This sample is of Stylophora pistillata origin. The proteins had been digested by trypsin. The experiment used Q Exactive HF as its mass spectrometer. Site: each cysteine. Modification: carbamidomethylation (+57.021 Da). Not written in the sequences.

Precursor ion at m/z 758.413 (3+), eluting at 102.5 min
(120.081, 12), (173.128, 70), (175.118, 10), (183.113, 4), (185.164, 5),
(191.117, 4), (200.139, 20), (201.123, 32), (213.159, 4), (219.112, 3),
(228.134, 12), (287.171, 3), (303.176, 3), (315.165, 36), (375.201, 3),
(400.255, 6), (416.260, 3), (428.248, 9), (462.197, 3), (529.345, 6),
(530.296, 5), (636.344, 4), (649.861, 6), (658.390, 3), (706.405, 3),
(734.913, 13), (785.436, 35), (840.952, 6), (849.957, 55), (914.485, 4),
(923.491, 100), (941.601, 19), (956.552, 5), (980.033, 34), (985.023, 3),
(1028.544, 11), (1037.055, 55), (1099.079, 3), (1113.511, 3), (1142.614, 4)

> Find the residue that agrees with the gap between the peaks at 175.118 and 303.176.
The gap amounts to 128.058; the matching residue is glutamine (Q) at residue mass 128.059.

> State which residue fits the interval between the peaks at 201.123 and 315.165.
The spacing comes out at 114.042. That corresponds to asparagine (N), residue mass 114.043.

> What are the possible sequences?
1. SLNLFETGIRGEGIQELLQR	99%

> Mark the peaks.
175.118 y1 | 303.176 y2 | 416.260 y3 | 529.345 y4 | 658.390 y5 | 956.552 y8 | 1142.614 y10 | 649.861 y11(2+) | 706.405 y12(2+) | 734.913 y13(2+) | 785.436 y14(2+) | 849.957 y15(2+) | 923.491 y16(2+) | 980.033 y17(2+) | 1037.055 y18(2+) | 201.123 b2 | 315.165 b3 | 428.248 b4 | 840.952 y15-18(2+) | 914.485 y16-18(2+) | 1028.544 y18-17(2+) | 183.113 b2-18 | 173.128 a2 | 287.171 a3 | 400.255 a4 | 200.139 LN-28 internal | 228.134 LN internal | 375.201 NLF internal | 120.081 imm(F)

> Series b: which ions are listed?
b2, b3 and b4.

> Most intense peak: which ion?
Identity of m/z 923.491: y16(2+) - the last 16 residues (FETGIRGEGIQELLQR), charge 2+.